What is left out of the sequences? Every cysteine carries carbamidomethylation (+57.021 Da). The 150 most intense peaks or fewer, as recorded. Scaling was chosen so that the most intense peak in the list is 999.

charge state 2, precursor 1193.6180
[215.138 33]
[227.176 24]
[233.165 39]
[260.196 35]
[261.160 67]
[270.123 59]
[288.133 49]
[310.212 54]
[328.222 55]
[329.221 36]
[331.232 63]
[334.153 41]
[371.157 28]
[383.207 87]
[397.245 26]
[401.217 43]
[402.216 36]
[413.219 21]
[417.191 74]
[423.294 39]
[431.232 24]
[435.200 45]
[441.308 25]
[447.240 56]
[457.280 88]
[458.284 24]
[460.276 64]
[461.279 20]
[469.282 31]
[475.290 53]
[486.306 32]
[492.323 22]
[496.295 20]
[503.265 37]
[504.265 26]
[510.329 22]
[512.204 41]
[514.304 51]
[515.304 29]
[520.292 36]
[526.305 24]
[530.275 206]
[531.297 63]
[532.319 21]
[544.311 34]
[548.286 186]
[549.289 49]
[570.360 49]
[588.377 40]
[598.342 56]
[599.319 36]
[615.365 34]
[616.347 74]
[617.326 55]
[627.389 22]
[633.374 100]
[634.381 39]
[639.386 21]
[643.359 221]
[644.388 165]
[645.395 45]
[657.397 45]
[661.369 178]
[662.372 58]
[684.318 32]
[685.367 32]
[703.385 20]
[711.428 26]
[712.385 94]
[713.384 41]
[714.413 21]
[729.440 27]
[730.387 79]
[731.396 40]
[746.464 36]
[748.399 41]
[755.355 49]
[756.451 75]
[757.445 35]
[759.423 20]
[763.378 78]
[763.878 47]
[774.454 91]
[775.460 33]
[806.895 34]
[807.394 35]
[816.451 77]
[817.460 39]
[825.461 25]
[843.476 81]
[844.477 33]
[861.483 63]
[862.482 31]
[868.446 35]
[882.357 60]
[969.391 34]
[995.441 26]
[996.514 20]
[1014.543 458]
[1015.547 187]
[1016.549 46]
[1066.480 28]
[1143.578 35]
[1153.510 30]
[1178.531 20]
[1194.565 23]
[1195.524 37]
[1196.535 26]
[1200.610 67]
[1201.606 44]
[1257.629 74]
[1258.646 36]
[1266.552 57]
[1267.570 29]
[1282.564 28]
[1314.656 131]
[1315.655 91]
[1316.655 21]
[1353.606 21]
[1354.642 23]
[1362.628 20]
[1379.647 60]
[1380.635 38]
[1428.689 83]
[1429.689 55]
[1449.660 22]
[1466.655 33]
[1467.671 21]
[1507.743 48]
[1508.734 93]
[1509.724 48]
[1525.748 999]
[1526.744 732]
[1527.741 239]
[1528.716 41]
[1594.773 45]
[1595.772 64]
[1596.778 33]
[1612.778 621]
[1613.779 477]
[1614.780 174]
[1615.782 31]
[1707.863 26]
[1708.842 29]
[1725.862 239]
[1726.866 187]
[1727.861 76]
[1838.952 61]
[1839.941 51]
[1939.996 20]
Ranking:
1. LFWTLLSPNGGGEPTGDLAEAIK | very high, 99%
Elemental formula: C109H168N26O34
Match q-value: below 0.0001
Protein's organism: Bacillus atrophaeus
Measured neutral mass: 2385.221 Da
Order not fixed by the main ion series: L1-F2, P14-T15, L18-A19, I22-K23
Assignments: y16 1525.748; y16 isotope 1526.744; y17 1612.778; y17 isotope 1613.779; y10 1014.543; y16 2nd isotope 1527.741; y18 1725.862; b5-18 643.359; b4-18 530.275; y10 isotope 1015.547; y18 isotope 1726.866; b4 548.286; b5 661.369; y17 2nd isotope 1614.780; y6 644.388; y14 1314.656; a5 633.374; y16-17 1508.734; b6 774.454; y14 isotope 1315.655; internal-WTL-18 383.207; y15 1428.689; b7-18 843.476; y16^2 763.378; y8 816.451; y18 2nd isotope 1727.861; b6-18 756.451; y13 1257.629; internal-FWT-18 417.191; y12 1200.610; b2 261.160; y17-17 1595.772; y4 460.276; b7 861.483; y3 331.232; y19 1838.952; internal-WT-18 270.123; b5 isotope 662.372; b3 447.240; internal-TLL 328.222; y15 isotope 1429.689; internal-TLL-18 310.212; internal-WTLL 514.304; y19 isotope 1839.941; b4 isotope 549.289; internal-WT 288.133; y16-18 1507.743; y16^2 isotope 763.878; y10 2nd isotope 1016.549; internal-FWT 435.200; y17-18 1594.773; y6 isotope 645.395; y12 isotope 1201.606; internal-WTL 401.217; internal-FW 334.153; y8 isotope 817.460; a2 233.165; a5 isotope 634.381; a6 746.464; a4 520.292; y17^2 isotope 807.394; y2 260.196; y11 1143.578; y17^2 806.895; b7-18 isotope 844.477; y17-17 isotope 1596.778; internal-TL 215.138; b6 isotope 775.460; y17 3rd isotope 1615.782; b7 isotope 862.482; internal-WTLL isotope 515.304; y18-17 1708.842; internal-PTGD 371.157; y18-18 1707.863; internal-LL 227.176; y14 2nd isotope 1316.655; y4 isotope 461.279; y7 759.423; y20 1939.996

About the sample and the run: Sample: Bacillus atrophaeus ATCC 9372. The peptides come from proteins digested with trypsin. The peptides were measured on Q Exactive HF.